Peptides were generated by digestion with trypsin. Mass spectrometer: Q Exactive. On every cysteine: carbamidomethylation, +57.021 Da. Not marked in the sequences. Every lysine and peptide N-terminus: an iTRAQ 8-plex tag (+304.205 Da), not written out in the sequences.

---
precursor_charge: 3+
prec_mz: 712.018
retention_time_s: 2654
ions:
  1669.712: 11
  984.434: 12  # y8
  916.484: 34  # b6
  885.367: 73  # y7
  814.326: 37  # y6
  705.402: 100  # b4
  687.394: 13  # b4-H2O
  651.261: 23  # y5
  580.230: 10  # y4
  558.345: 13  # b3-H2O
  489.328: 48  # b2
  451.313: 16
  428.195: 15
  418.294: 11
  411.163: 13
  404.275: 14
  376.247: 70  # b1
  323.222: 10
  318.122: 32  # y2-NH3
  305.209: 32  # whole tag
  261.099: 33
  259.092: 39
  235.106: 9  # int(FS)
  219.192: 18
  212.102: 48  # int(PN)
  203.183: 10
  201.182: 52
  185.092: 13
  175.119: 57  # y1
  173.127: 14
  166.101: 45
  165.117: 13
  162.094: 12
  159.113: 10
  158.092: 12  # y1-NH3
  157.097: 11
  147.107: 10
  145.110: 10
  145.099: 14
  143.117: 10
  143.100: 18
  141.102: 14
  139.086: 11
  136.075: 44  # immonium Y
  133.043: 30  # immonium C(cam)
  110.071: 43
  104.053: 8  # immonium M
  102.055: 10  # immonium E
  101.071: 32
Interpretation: AISEPNFSVAYANMCR - near certain
Modified residues: only the fixed ones
Chemical formula: C85[13C]7H144N25[15N]O28S2
Calculated mass: 2133.0290 Da
Bond coverage: 10 of 15
Measured neutral mass: 2133.032 Da